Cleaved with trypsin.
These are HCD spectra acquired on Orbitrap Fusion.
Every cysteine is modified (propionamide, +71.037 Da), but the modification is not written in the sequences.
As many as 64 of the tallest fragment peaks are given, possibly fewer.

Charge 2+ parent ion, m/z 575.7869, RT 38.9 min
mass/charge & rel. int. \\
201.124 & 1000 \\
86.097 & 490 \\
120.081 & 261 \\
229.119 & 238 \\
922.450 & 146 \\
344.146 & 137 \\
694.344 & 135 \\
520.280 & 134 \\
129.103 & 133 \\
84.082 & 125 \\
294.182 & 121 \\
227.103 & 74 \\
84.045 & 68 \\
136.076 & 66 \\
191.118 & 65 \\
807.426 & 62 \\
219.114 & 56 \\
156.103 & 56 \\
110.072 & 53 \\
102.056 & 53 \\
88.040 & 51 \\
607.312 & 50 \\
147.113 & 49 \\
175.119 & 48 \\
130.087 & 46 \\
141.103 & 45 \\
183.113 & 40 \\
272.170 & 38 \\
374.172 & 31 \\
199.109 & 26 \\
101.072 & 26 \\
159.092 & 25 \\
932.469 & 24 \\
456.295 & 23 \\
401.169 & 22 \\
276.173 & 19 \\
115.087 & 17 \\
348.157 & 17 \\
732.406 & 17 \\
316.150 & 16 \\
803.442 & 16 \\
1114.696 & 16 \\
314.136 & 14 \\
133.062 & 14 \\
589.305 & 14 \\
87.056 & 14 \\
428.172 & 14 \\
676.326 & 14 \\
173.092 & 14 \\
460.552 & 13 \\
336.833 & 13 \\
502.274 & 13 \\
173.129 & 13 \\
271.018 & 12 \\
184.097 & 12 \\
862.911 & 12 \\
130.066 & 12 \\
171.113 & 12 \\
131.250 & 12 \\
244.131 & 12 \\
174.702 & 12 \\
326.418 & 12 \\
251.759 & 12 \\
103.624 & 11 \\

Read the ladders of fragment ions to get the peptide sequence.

Charge 2+ and m/z 575.7869 put the neutral mass of the precursor at 1149.559 Da.

y series | from C-terminus | start H2O + H+ (19.018):
y1 147.113: +128.095 = K
y2 294.182: +147.069 = F
y4 520.280: +226.098 = a gap consistent with E + P
y5 607.312: +87.032 = S
y6 694.344: +87.032 = S
y7 807.426: +113.082 = L/I
y8 922.450: +115.024 = D
From the end of the y ladder to the whole peptide (MH+): 228.12 = a gap consistent with D + L/I, or E + V

We read the b series from the N-terminus, starting from a proton (1.007):
b2 229.119: +228.112 = a gap consistent with D + L/I, or E + V, or M + P
b3 344.146: +115.027 = D

These steps get as far as [228.112 Da]DLSS[226.098 Da]FK, leaving the gaps open. Leu and Ile weigh the same, so both are written L.

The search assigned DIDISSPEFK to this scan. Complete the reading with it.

228.112 Da is DI, whose residues add up to 228.111.
226.098 Da is PE, whose residues add up to 226.095.
Its calculated mass is 1149.555 Da, and the precursor gives 1149.559.

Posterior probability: 99%
What each peak is:
mz,ion
147.113,y1
294.182,y2
520.280,y4
607.312,y5
694.344,y6
807.426,y7
922.450,y8
229.119,b2
344.146,b3
129.103,y1-H2O
130.087,y1-NH3
276.173,y2-H2O
589.305,y5-H2O
676.326,y6-H2O
88.040,a1
201.124,a2
316.150,a3
199.109,int. PE-CO
227.103,int. PE
314.136,int. SPE
374.172,int. PEF
401.169,int. SSPE
84.045,imm E-H2O
84.082,imm K-NH3
86.097,imm L/I
102.056,imm E
120.081,imm F